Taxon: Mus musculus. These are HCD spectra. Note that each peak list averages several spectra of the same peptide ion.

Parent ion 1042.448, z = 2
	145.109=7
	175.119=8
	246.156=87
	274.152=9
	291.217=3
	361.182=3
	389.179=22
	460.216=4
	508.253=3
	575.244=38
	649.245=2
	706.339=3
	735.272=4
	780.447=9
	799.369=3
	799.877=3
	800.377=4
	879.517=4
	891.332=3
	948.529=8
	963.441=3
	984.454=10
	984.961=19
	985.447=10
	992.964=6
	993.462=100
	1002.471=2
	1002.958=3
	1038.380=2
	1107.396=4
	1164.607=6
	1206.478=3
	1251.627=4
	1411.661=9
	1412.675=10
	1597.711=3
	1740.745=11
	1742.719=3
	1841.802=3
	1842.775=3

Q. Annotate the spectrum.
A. y1 175.119, y2 246.156, y3 361.182, y4 508.253, y5 780.447, y6 879.517, b1 274.152, b2 389.179, b3 460.216, b4 575.244, b5 735.272, b8 1038.380, y9-H3PO4 1164.607, y11-H3PO4++ 706.339, y13-H3PO4++ 799.369, b7-H2O 891.332, b9-H3PO4 1107.396, b10-H3PO4 1206.478, prec-H3PO4++ 993.462, cleaved tag 145.109, y13-H3PO4++ 13C 799.877, y13-H3PO4++ 13C2 800.377

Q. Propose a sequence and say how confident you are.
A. [iTRAQ4plex]-EDADC[Carbamidomethyl]SSES[Phospho]VK[iTRAQ4plex]FDAR
Assignment confidence: 0.95
Other contenders: -

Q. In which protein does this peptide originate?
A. Macrophage scavenger receptor types I and II (Msr1, P30204), residues 17 to 31.